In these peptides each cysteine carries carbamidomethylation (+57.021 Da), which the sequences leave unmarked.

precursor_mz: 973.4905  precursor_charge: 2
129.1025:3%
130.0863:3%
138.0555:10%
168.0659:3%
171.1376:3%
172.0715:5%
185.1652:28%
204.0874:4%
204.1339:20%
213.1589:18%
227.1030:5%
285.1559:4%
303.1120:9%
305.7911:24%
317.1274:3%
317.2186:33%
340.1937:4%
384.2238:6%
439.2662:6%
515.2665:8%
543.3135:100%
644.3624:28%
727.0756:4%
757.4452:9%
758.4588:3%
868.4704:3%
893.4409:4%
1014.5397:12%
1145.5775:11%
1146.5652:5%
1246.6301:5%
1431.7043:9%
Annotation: nothing assigned
Call: unknown
Measured neutral mass: 1944.966 Da

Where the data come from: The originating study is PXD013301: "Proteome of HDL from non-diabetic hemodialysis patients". The sample under study is from Homo sapiens. The study characterises the protein composition of HDL particles isolated from plasma of non-diabetic hemodialysis patients and compares it with HDL from healthy potential kidney donors. Label-free quantification identifies HDL proteins that are more or less abundant in hemodialysis patients. The digest was prepared with trypsin. MS instrument: Q Exactive.